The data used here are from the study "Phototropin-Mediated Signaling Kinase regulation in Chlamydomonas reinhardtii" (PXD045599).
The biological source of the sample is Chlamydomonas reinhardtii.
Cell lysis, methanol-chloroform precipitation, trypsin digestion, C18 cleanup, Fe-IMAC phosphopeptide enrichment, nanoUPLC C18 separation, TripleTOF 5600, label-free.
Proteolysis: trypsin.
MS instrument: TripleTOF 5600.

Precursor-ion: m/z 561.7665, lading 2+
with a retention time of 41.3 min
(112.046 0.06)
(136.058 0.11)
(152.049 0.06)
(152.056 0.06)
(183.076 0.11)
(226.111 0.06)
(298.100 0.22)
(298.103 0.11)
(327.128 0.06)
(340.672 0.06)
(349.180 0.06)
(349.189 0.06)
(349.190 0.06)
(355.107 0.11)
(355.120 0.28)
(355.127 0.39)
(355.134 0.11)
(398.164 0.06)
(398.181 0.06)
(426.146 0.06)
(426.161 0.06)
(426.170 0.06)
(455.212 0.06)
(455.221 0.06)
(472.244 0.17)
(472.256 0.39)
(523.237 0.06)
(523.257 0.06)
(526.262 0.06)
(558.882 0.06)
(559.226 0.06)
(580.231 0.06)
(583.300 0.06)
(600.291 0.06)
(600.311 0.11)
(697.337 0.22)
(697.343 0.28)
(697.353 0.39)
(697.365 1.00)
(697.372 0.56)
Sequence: (pyro)-QADGAPGAPAER
Match probability: 0.99
Formula: C46H71N15O18; Intensity explained: 43%; Taxon: Chlamydomonas reinhardtii; Measured neutral mass: 1121.518 Da
Labelled peaks:
m/z 472.26: y4
m/z 600.31: y6
m/z 697.37: y7
m/z 349.19: y7(2+)
m/z 183.08: b2
m/z 298.10: b3
m/z 355.13: b4
m/z 426.16: b5
m/z 580.23: b7
m/z 455.22: y4-NH3
m/z 526.26: y5-NH3
m/z 340.67: y7-NH3(2+)
m/z 327.13: a4